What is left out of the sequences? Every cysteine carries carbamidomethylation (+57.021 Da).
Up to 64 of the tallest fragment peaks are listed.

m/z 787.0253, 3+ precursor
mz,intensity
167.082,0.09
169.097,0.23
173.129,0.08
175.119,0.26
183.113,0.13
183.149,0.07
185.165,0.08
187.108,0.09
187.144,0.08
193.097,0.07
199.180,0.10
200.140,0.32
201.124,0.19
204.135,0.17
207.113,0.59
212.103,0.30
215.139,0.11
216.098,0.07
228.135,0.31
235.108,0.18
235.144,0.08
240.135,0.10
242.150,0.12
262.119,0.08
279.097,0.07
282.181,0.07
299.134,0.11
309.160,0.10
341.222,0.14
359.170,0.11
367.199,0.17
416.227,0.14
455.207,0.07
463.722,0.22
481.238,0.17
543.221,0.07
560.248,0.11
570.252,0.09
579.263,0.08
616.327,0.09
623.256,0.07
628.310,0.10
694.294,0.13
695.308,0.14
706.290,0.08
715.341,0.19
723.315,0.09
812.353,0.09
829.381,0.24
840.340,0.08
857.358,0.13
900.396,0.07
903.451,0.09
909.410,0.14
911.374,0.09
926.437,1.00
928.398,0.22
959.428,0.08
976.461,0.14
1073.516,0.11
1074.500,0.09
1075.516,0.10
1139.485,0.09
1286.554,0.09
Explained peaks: 204.135: y2, 367.199: y3, 481.238: y4, 628.310: y5, 715.341: y6, 829.381: y7, 926.437: y8, 463.722: y8++, 1073.516: y9, 235.108: b2, 857.358: b7, 928.398: b8, 1139.485: b10, 570.252: b10++, 1286.554: b11, 187.108: y2-NH3, 812.353: y7-NH3, 909.410: y8-NH3, 455.207: y8-NH3++, 840.340: b7-NH3, 911.374: b8-NH3, 207.113: a2, 900.396: a8, 169.097: int AP, 212.103: int PN, 262.119: int NF, 279.097: int YD, 299.134: int PNS, 359.170: int PNF, 560.248: int PNSFN, 723.315: int PNSFNY
Peptide matches:
* AYDNQQHAPNFFPNSFNYGK - high, 99%
Chemical formula: C108H143N29O32; Precursor mass error: +3.7 ppm; Bond coverage: 12 of 19; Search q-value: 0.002; From protein: Peroxisomal catalase 1 (ctl-2, Q27487); Taxon: Caenorhabditis elegans; Neutral mass: 2358.054 Da; Order taken from the database: A1-Y2, D3-H7, P9-N10, G19-K20

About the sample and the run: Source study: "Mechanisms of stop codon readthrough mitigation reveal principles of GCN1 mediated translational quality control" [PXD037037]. The study covers Caenorhabditis elegans and Homo sapiens. Digestion enzyme: trypsin. Instrument: Q Exactive HF (fragmentation by HCD).